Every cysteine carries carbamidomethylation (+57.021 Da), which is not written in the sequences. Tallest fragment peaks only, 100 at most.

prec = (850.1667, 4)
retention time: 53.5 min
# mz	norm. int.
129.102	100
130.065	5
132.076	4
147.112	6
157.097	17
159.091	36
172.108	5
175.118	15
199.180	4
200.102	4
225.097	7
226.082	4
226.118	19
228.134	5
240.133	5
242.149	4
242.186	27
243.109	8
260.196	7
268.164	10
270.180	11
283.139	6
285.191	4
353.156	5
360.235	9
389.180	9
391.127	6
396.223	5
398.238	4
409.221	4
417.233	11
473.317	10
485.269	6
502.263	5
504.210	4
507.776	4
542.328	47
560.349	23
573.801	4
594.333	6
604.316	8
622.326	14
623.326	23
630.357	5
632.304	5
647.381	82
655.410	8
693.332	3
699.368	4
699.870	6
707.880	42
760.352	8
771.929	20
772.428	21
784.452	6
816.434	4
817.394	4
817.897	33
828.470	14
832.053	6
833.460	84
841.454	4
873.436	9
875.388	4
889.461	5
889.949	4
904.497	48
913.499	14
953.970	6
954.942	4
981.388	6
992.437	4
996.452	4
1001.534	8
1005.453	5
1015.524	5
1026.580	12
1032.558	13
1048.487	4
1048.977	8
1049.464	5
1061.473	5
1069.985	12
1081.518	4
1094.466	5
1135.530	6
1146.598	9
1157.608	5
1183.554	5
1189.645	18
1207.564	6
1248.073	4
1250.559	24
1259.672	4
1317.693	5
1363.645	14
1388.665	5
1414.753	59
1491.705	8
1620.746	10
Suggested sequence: (+43.01)-LIQSHPESAEDLQEKCTELNQAWSSLGKR (confident)
Mods: carbamylation on the N-terminus
Molecular formula: C143H229N43O51S
Monoisotopic mass: 3396.6368 Da
Neutral mass: 3396.638 Da
Ions assigned:
129.102: a1
833.460: y7
647.381: y6
904.497: y8
159.091: imm(W)
242.186: a2
1250.559: b11
560.349: y5
157.097: b1
175.118: y1
1363.645: b12
622.326: b5
1032.558: y9
1069.985: b18++
270.180: b2
417.233: y7++
1620.746: b14
473.317: y4
360.235: y3
1146.598: y10
243.109: int. NQ
1491.705: b13
604.316: b5-H2O
225.097: int. SH
953.970: y16++
391.127: int. CTE
1135.530: b10
594.333: a5
485.269: b4
832.053: b21+++
889.461: y15++
1183.554: b20++
1388.665: y24++
1015.524: y9-NH3
172.108: y3-NH3++
1061.473: b18-NH3++
353.156: int. QSH
228.134: int. LN
1005.453: b17++
242.149: int. IQ
507.776: y9-H2O++
1259.672: y11
200.102: int. QA
996.452: b17-H2O++
504.210: int. CTEL
398.238: b3
573.801: y10++
954.942: b16++
816.434: y7-NH3

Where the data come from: Material from Homo sapiens was analysed. Sample conditions: clinical group: histologically normal; time: fetal; material: testis; extract: basic reversed-phase peptide fractionation; method: basic reversed-phase fractionation, LTQ Orbitrap Elite; fraction: 10. The sample was digested using trypsin. The fragments were produced by HCD.